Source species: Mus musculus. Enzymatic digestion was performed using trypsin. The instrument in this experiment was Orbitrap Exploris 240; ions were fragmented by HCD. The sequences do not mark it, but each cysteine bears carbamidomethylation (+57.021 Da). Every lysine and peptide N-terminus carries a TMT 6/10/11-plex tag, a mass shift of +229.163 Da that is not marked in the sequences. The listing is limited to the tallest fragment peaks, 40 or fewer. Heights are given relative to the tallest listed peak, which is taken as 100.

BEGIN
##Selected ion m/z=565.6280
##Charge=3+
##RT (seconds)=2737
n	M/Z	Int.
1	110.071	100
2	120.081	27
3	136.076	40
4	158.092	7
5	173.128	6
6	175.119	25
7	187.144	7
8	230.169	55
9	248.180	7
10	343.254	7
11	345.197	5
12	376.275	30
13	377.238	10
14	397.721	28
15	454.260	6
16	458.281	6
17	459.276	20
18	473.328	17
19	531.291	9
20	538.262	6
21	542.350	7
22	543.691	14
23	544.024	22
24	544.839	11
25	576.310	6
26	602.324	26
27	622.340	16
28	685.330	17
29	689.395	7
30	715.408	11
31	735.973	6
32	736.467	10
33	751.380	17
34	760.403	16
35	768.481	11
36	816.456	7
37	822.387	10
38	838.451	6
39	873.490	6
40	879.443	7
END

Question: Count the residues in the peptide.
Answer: It contains 12 residues.

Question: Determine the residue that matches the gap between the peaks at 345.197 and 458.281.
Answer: Taking the difference yields 113.084, in agreement with leucine or isoleucine (L/I), residue mass 113.084.

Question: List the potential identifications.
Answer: DITSNIHFEAYR, 99%

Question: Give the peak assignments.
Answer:
ion	m/z
y1	175.119
y4	538.262
y5	685.330
y6	822.387
b1	345.197
b2	458.281
b5	760.403
b6	873.490
y1-NH3	158.092
Imm-H	110.071
Imm-F	120.081
Imm-Y	136.076
intact tag	230.169

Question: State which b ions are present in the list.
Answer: b1, b2, b5 and b6.

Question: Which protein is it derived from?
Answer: Septin-9 (Septin9, Q80UG5), residues 548 to 559.